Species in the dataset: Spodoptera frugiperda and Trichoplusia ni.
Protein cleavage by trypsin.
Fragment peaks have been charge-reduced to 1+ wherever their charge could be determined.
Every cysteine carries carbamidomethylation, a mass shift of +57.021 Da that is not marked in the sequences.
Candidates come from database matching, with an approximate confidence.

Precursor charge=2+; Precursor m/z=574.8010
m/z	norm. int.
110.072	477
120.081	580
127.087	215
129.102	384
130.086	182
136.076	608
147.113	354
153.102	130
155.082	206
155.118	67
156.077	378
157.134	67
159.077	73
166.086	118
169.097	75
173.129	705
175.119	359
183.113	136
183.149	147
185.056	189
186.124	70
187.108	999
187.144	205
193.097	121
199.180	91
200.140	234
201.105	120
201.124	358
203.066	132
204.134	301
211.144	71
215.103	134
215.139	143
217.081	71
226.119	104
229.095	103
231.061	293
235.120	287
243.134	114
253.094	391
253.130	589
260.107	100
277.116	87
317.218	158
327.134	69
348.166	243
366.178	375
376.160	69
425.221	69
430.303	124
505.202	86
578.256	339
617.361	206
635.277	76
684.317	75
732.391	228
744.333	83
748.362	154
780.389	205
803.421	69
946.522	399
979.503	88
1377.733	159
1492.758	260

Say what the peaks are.
imm F: 120.081
y(1)-H2O: 129.102
y(1)-NH3: 130.086
y(1): 147.113
y(2)-H2O: 186.124
a(2): 187.108
y(2): 204.134
b(2): 215.103
y(3): 317.218
int. NNF: 376.160
y(4): 430.303
int. NNFE: 505.202

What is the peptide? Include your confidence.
{"DVNNFELLGK": 0.99}

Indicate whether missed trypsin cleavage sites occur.
The peptide contains none.

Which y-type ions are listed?
y1, y2, y3 and y4.

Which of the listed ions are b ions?
b2.